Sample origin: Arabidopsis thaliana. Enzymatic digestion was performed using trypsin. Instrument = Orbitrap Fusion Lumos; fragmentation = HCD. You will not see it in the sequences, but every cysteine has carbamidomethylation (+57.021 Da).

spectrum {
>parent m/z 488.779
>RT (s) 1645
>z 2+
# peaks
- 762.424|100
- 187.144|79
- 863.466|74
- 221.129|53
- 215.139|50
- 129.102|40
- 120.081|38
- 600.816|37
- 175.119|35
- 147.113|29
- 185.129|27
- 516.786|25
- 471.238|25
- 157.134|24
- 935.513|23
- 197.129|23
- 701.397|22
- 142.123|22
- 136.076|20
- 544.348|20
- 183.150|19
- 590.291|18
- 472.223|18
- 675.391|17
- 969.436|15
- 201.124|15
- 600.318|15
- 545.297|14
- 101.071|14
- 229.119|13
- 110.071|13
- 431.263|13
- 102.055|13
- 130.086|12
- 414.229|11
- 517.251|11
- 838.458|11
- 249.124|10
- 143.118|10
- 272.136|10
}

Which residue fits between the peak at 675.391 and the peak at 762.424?
gap=87.033; residue=serine (S); residue mass=87.032

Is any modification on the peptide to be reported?
Modifications to report: none.

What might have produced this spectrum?
ITSMLNAVK [99%]

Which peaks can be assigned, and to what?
{"147.113": "y1+", "431.263": "y4+", "544.348": "y5+", "675.391": "y6+", "762.424": "y7+", "863.466": "y8+", "215.139": "b2+", "129.102": "y1-H2O+", "130.086": "y1-NH3+", "414.229": "y4-NH3+", "197.129": "b2-H2O+", "187.144": "a2+"}

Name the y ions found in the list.
y1, y4, y5, y6, y7 and y8.

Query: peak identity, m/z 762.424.
m/z 762.424 = y7+; the last 7 residues (SMLNAVK), charge 1+.

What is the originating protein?
UPF0496 protein At3g28290 (At3g28290, P0DI78), residues 317 to 325 (not unique: other genes encoding it, 3).

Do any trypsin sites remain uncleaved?
Zero.